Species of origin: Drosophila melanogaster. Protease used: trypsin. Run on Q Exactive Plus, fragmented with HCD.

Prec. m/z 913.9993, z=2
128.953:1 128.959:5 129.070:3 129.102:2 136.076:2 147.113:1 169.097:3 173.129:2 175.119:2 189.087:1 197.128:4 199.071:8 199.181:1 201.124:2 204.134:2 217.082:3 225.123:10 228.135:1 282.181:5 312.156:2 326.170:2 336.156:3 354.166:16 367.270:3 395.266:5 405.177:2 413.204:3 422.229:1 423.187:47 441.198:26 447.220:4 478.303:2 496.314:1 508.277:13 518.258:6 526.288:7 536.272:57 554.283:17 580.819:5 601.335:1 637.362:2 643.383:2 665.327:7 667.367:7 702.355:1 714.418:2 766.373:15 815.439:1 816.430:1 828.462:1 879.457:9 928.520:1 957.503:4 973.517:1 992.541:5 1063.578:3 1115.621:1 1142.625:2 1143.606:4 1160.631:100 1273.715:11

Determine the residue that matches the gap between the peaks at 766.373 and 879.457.
The separation is 113.084, consistent with leucine or isoleucine (L/I) at residue mass 113.084.

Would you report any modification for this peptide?
Yes; cyclisation to pyroglutamate on the N-terminus.

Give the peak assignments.
1160.631 y11, 536.272 b5-H2O, 423.187 b4-H2O, 441.198 b4, 554.283 b5, 354.166 b3, 766.373 y7, 1273.715 y12, 225.123 b2, 879.457 y8, 199.071 int ES-H2O, 526.288 a5, 667.367 b6, 665.327 y6, 518.258 y5, 580.819 y11++, 992.541 y9, 282.181 int LPA, 395.266 int LLPA, 1143.606 y11-NH3, 447.220 y4, 197.128 a2, 413.204 a4, 217.082 int ES, 169.097 int PA, 336.156 b3-H2O, 1063.578 y10, 201.124 int SL, 1142.625 y11-H2O, 637.362 y12++, 129.102 y1-H2O, 173.129 int SL-CO, 204.134 y2, 326.170 a3, 643.383 int PALITF, 496.314 int PALIT, 147.113 y1, 189.087 int ES-CO

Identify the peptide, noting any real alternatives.
1. [Gln->pyro-Glu]-QLESLLPALITFANEGK	99%